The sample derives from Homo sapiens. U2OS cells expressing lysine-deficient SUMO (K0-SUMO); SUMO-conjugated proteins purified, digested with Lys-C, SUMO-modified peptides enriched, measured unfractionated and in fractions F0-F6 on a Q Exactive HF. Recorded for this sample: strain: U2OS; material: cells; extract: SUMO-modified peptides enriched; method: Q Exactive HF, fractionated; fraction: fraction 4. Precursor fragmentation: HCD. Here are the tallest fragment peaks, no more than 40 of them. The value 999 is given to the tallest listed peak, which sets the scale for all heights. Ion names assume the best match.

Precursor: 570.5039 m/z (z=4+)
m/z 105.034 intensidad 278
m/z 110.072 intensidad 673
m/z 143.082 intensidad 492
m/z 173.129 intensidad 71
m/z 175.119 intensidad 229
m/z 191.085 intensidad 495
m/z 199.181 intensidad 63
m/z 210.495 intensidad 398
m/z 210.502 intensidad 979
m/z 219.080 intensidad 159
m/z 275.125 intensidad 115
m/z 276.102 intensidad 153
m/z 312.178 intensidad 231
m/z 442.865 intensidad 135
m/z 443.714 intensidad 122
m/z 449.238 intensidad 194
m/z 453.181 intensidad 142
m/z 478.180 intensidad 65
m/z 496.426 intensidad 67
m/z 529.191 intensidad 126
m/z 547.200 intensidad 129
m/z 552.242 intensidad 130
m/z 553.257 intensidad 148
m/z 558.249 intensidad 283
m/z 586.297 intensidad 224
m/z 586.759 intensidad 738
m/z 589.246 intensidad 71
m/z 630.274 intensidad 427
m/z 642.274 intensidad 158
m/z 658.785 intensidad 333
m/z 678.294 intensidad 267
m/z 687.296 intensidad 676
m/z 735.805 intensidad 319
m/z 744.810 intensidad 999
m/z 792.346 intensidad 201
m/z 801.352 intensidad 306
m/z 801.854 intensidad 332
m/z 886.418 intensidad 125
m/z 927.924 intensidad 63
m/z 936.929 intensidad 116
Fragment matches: y1 +R = 175.12 | y2 +H = 312.18 | y3 +H = 449.24 | y4 +H = 586.30 | y6 +YH = 886.42 | y6(2+) = 443.71 | y9(2+) +GGD = 558.25 | y10(2+) +G = 586.76 | y11(2+) +S = 630.27 | y12(2+) +G = 658.79 | y13(2+) +G = 687.30 | y14(2+) +D = 744.81 | y15(2+) +L = 801.35 | y18(2+) +ASL = 936.93 | b2 +SM = 219.08 | b3 +G = 276.10 | b5 +MA = 478.18 | b7 +SL = 678.29 | y14-H2O(2+) = 735.81 | y15-H2O(2+) = 792.35 | y18-H2O(2+) = 927.92 | b6-H2O = 547.20 | a2 = 191.09 | int. HH = 275.13 | H immonium = 110.07 | y15(2+) 13C = 801.85
Interpretation: SMGMASLLDGGSGGGDYHHHHR (secure)
Calculated monoisotopic mass: 2277.9756 Da
Precursor error: +4.8 ppm
Share of listed intensity explained: 71%
Backbone bonds with an ion: 16 of 21
Species: Homo sapiens
Precursor neutral mass: 2277.986 Da